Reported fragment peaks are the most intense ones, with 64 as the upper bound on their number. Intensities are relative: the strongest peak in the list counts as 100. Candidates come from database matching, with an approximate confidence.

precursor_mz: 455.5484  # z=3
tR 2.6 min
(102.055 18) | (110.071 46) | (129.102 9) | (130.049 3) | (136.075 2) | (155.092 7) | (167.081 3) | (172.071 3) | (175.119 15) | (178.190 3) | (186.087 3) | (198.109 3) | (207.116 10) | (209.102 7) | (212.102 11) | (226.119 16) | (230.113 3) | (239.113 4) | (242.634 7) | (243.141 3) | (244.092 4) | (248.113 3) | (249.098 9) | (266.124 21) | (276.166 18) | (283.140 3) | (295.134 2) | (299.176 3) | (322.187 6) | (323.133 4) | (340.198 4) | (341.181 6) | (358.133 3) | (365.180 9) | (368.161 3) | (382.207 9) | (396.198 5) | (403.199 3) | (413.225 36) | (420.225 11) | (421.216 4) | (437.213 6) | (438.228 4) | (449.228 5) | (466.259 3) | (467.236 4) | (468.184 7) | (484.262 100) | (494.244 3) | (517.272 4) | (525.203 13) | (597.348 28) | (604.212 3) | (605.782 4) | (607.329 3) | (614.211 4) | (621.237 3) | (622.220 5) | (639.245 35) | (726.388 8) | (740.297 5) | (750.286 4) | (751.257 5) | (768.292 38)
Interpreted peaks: 175.12 -> y1 +R | 276.17 -> y2 +T | 413.23 -> y3 +H | 207.12 -> y3^2 | 484.26 -> y4 +A | 242.63 -> y4^2 | 597.35 -> y5 +I | 299.18 -> y5^2 | 726.39 -> y6 +E | 449.23 -> y8^2 +GN | 266.12 -> b2 +HQ | 468.18 -> b4 +SD | 525.20 -> b5 +G | 639.25 -> b6 +N | 768.29 -> b7 +E | 396.20 -> y3-17 | 198.11 -> y3-18^2 | 467.24 -> y4-17 | 248.11 -> b2-18 | 249.10 -> b2-17 | 621.24 -> b6-18 | 622.22 -> b6-17 | 751.26 -> b7-17 | 740.30 -> a7 | 172.07 -> int(GN) | 209.10 -> int(AH) | 239.11 -> int(HT) | 244.09 -> int(NE) | 322.19 -> int(IAH) | 102.06 -> immonium E | 110.07 -> immonium H
Putative peptide: HQSDGNEIAHTR, 99%
PTMs: none
Elemental formula: C54H85N21O21
Precursor mass error: +0.4 ppm
Bonds covered: 9 of 11
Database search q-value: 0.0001
Order taken from the database: H1-Q2, S3-D4

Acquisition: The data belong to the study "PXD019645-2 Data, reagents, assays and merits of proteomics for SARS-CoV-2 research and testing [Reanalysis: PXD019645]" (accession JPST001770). The proteins underwent trypsin digestion. Spectra were acquired on Orbitrap Fusion Lumos.